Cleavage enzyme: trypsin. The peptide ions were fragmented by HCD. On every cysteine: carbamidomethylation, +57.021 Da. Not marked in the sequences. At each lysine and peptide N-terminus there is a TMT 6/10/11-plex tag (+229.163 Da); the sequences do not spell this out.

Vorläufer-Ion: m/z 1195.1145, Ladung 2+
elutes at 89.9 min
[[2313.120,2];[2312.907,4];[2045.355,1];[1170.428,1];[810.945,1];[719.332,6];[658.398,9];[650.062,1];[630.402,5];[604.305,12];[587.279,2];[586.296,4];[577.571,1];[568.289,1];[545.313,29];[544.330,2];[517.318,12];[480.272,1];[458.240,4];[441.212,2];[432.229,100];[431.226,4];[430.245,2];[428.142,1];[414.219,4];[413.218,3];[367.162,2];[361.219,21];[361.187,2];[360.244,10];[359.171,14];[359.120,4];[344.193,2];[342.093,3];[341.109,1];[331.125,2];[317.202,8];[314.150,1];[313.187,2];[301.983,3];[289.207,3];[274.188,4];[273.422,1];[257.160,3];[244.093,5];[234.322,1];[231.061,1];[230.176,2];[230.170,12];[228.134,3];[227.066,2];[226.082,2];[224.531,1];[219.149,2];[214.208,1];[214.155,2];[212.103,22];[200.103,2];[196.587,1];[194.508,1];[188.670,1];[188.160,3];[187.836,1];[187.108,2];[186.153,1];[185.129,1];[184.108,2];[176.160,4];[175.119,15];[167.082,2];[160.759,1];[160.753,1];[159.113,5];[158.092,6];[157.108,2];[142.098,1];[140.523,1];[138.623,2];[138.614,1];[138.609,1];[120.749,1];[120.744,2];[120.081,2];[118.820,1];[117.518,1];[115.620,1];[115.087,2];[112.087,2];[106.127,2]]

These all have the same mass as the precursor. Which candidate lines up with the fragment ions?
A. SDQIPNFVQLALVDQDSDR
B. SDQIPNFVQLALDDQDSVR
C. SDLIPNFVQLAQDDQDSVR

C (SDLIPNFVQLAQDDQDSVR). For the b and y ions, the match counts are 3 for A, 7 for B and 9 for C.

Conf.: 0.99
Explained peaks:
175.119 → y1
274.188 → y2
361.219 → y3
604.305 → y5
719.332 → y6
317.202 → b1
432.229 → b2
545.313 → b3
658.398 → b4
157.108 → y1-H2O
158.092 → y1-NH3
257.160 → y2-NH3
344.193 → y3-NH3
458.240 → y4-H2O
586.296 → y5-H2O
587.279 → y5-NH3
414.219 → b2-H2O
289.207 → a1
517.318 → a3
630.402 → a4
159.113 → internal SV-CO
184.108 → internal PN-CO
185.129 → internal LA
187.108 → internal SV
200.103 → internal AQ
212.103 → internal PN
228.134 → internal VQ
231.061 → internal DD
244.093 → internal QD
313.187 → internal QLA
331.125 → internal QDS
359.120 → internal QDD
359.171 → internal PNF
361.187 → internal NFV
112.087 → imm. R-NH3
120.081 → imm. F
230.170 → intact tag